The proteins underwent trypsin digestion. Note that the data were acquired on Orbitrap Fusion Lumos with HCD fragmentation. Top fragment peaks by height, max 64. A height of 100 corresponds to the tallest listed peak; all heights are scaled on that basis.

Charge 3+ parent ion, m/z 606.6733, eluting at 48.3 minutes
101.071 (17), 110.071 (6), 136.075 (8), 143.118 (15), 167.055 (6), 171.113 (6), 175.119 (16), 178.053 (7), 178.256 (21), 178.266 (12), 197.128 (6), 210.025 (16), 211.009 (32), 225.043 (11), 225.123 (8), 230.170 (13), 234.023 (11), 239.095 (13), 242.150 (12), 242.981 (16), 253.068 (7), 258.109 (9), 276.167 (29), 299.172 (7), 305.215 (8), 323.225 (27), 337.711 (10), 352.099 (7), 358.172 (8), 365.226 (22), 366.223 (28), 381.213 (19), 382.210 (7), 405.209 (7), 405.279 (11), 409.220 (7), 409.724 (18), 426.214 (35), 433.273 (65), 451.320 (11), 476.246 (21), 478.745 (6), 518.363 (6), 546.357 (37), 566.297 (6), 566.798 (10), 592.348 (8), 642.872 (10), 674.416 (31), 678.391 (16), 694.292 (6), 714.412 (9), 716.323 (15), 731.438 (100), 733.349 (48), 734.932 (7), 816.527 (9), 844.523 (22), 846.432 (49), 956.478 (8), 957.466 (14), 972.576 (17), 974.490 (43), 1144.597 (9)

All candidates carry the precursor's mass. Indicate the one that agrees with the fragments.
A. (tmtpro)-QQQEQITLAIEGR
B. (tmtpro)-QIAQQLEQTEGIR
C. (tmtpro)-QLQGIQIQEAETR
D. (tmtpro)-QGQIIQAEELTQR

C
b and y ion matches: 2 for A, 3 for B, 14 for C and 7 for D.

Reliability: 99%
Annotation: y1 (175.119), y2 (276.167), y3 (405.209), y4 (476.246), y6 (733.349), y7 (846.432), y8 (974.490), y10 (1144.597), b1 (433.273), b2 (546.357), b3 (674.416), b4 (731.438), b5 (844.523), b6 (972.576), y6-NH3 (716.323), y6-H2O++ (358.172), y8-H2O (956.478), y8-NH3 (957.466), y8-H2O++ (478.745), b4-NH3 (714.412), a1 (405.279), a2 (518.363), a5 (816.527), int GI-CO (143.118), int GI (171.113), int LQ (242.150), int QE (258.109), int LQG (299.172), immonium Q (101.071), cleaved tag (305.215)